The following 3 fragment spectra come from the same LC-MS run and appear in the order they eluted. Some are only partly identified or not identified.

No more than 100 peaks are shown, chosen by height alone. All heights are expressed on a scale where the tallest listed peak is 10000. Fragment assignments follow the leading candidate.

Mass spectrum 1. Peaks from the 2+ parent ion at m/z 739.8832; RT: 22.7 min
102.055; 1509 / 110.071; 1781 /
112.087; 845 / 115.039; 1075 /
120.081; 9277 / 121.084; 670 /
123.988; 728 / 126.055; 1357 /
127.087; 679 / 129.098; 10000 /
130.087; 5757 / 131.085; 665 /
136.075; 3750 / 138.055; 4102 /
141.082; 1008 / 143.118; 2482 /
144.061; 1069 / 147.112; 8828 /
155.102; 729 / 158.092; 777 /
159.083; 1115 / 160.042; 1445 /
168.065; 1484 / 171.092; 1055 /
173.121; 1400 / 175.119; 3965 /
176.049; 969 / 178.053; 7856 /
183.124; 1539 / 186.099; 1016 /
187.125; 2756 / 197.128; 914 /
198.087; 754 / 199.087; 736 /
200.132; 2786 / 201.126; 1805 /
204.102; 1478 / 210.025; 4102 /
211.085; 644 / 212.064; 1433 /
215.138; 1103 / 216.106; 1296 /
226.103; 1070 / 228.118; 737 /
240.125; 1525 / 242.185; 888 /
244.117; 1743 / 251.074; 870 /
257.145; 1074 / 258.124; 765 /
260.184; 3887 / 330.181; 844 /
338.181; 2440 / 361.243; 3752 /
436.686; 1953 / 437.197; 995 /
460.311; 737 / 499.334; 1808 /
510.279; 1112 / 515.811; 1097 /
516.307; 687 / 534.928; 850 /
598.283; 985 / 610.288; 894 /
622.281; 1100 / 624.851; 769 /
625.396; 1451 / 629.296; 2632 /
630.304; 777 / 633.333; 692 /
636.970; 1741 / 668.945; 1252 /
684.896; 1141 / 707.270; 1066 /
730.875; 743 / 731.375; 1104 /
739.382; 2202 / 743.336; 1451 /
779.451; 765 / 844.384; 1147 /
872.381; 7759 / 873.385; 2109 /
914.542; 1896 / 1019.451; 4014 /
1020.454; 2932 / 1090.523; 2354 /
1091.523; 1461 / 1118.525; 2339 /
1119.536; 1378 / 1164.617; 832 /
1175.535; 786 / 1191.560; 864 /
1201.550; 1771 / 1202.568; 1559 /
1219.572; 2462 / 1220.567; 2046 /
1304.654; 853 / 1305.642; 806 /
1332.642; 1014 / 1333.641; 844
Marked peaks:
- 147.112: y1 +K
- 361.243: y3 +TI
- 460.311: y4 +V
- 629.296: b5
- 743.336: b6 +N
- 872.381: b7 +E
- 1019.451: b8 +F
- 1118.525: b9 +V
- 1219.572: b10 +T
- 610.288: b10(2+)
- 1332.642: b11 +I
- 130.087: y1-17
- 242.185: y2-18
- 1090.523: y9-17
- 1304.654: y11-18
- 1201.550: b10-18
- 844.384: a7
- 730.875: p-18(2+)
- 731.375: p-17(2+)
- 102.055: Imm-E
- 112.087: Imm-R-17
- 120.081: Imm-F
- 121.084: Imm-F isotope
- 630.304: b5 isotope
- 873.385: b7 isotope
- 1020.454: b8 isotope
- 1091.523: y9-17 isotope
- 1119.536: b9 isotope
- 1220.567: b10 isotope
- 1333.641: b11 isotope
Assignment: RTNAE[+57.0215]NEFVTIK
Estimated probability: 0.55
Other possibilities: [+57.0215]-RTNAENEFVTIK (prob. 0.05)
The peaks do not settle the modification site.

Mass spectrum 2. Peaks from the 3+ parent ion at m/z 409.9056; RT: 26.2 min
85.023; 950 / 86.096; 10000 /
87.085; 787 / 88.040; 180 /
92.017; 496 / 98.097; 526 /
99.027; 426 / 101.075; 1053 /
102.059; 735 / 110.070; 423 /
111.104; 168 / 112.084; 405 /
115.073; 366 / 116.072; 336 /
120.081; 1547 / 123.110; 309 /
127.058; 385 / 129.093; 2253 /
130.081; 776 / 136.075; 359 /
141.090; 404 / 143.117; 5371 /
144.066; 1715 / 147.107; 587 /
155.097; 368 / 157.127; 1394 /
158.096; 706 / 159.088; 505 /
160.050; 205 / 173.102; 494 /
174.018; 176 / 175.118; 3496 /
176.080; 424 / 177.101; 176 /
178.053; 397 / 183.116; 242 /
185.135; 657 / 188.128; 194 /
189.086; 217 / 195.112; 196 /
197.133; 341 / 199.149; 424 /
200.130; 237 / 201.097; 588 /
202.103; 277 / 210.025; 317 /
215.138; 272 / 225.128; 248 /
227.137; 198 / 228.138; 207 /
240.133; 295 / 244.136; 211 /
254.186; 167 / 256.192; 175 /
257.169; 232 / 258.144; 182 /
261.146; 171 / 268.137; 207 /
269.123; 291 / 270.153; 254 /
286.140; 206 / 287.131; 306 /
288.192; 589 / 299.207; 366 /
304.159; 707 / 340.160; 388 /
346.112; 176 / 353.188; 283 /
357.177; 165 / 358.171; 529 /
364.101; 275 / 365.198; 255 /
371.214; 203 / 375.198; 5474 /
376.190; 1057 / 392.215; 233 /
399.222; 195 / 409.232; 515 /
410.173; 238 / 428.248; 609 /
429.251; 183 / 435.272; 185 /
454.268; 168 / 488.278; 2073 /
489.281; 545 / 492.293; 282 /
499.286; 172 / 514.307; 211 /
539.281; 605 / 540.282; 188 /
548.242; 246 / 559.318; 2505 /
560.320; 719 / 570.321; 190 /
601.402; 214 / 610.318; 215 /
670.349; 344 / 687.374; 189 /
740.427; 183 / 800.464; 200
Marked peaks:
- 175.118: y1 +R
- 304.159: y2 +E
- 375.198: y3 +A
- 488.278: y4 +I
- 559.318: y5 +A
- 687.374: y6 +Q
- 800.464: y7 +L
- 299.207: b2 +[+57.0215]-LK
- 428.248: b3 +E
- 740.427: b6 +LQA
- 287.131: y2-17
- 358.171: y3-17
- 670.349: y6-17
- 454.268: b8-17(2+)
- 143.117: a1
- 240.133: int(KE-18)
- 258.144: int(KE)
- 499.286: int(KELQ)
- 86.096: Imm-L/I
- 429.251: b3 isotope
- 489.281: y4 isotope
- 560.320: y5 isotope
Assignment: [+57.0215]-LKELQAIAER
Estimated probability: 0.65
Other possibilities: LK[+57.0215]ELQAIAER (prob. 0.05)
The peaks do not settle the modification site.

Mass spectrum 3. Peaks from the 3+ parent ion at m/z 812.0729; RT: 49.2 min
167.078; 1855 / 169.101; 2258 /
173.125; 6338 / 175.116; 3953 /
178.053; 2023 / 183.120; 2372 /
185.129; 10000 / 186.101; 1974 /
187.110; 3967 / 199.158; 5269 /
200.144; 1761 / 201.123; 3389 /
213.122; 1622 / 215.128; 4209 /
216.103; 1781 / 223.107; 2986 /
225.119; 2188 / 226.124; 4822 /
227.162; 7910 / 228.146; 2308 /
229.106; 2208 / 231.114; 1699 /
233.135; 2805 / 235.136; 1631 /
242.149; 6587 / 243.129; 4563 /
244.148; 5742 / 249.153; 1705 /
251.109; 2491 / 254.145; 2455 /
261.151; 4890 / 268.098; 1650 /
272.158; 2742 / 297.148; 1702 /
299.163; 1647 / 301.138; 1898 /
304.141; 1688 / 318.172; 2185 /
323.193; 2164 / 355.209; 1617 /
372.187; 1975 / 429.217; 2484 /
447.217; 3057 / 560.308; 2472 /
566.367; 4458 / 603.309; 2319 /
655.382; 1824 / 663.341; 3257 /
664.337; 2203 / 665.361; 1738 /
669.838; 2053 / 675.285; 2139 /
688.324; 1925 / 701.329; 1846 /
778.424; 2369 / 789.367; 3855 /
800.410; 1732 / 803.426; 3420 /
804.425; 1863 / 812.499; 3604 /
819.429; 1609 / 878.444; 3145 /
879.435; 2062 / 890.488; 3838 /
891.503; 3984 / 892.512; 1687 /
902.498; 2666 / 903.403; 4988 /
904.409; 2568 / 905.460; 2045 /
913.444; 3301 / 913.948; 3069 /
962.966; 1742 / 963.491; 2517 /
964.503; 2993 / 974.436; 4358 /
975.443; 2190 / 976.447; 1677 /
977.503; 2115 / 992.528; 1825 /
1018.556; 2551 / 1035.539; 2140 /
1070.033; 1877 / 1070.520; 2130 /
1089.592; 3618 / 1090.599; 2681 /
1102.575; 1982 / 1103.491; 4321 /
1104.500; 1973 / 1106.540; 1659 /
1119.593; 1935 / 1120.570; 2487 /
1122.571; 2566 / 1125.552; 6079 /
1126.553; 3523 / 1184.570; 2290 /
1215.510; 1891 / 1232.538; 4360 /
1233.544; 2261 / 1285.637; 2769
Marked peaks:
- 261.151: y2 +NK
- 447.217: y3 +E[+57.0215]
- 560.308: y4 +L
- 789.367: y6 +ND
- 903.403: y7 +N
- 974.436: y8 +A
- 1103.491: y9 +E
- 1232.538: y10 +E
- 1125.552: y19(2+)
- 185.129: b2 +LA
- 272.158: b3 +S
- 663.341: b6 +YLD
- 890.488: b8 +KV
- 1018.556: b9 +Q
- 1089.592: b10 +A
- 429.217: y3-18
- 1215.510: y10-17
- 254.145: b3-18
- 904.409: y7 isotope
- 975.443: y8 isotope
- 976.447: y8 2nd isotope
- 1090.599: b10 isotope
- 1104.500: y9 isotope
- 1233.544: y10 isotope
Assignment: LASYLDKVQALEEANNDLE[+57.0215]NK
Estimated probability: 0.65

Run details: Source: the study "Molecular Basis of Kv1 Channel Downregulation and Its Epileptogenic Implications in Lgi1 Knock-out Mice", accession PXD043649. Sample: Mus musculus. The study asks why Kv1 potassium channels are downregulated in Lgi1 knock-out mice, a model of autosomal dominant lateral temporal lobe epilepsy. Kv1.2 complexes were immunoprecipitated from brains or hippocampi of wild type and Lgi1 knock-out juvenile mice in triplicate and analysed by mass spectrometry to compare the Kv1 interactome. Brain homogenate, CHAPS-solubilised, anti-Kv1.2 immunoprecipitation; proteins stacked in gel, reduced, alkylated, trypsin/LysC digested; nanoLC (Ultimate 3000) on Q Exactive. Sample details: extract: anti-Kv1.2 immunoprecipitate (CHAPS-solubilised). Protein digestion was performed with trypsin. These spectra were measured on Q Exactive.